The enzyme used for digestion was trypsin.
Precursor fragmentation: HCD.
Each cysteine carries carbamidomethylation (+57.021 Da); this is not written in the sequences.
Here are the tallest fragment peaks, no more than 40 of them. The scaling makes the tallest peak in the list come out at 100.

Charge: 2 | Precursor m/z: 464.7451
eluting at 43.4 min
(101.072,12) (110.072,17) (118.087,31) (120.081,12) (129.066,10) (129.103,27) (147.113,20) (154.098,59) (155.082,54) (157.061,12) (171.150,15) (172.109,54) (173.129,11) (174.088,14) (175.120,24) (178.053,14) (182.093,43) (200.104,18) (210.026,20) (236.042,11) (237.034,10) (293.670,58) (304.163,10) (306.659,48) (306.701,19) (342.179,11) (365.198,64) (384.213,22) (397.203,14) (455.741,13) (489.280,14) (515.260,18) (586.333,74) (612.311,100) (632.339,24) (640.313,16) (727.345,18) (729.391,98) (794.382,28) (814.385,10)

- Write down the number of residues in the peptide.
  8 residues in total.

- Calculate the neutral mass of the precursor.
  Mass (neutral) 927.476 Da, computed as (m/z − 1.00728) × 2.

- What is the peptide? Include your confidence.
  AQPQLSER
ID confidence: 90%

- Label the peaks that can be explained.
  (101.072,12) [imm(Q)] (110.072,17) [none] (118.087,31) [none] (120.081,12) [none] (129.066,10) [none] (129.103,27) [none] (147.113,20) [none] (154.098,59) [none] (155.082,54) [none] (157.061,12) [none] (171.150,15) [none] (172.109,54) [a2] (173.129,11) [none] (174.088,14) [none] (175.120,24) [y1] (178.053,14) [none] (182.093,43) [b2-H2O] (200.104,18) [b2] (210.026,20) [none] (236.042,11) [none] (237.034,10) [none] (293.670,58) [none] (304.163,10) [y2] (306.659,48) [none] (306.701,19) [none] (342.179,11) [none] (365.198,64) [y6++] (384.213,22) [none] (397.203,14) [none] (455.741,13) [precursor-H2O++] (489.280,14) [none] (515.260,18) [none] (586.333,74) [none] (612.311,100) [none] (632.339,24) [y5] (640.313,16) [none] (727.345,18) [none] (729.391,98) [y6] (794.382,28) [none] (814.385,10) [none]

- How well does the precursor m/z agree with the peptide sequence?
  Taking 464.7460 as the calculated m/z, the error equals -1.9 ppm.

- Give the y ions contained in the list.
  y1, y2, y5 and y6.

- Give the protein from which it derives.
  F-box/WD repeat-containing protein 5 (FBXW5, Q969U6), residues 314 to 321.

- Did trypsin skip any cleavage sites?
  Missed cleavages: none.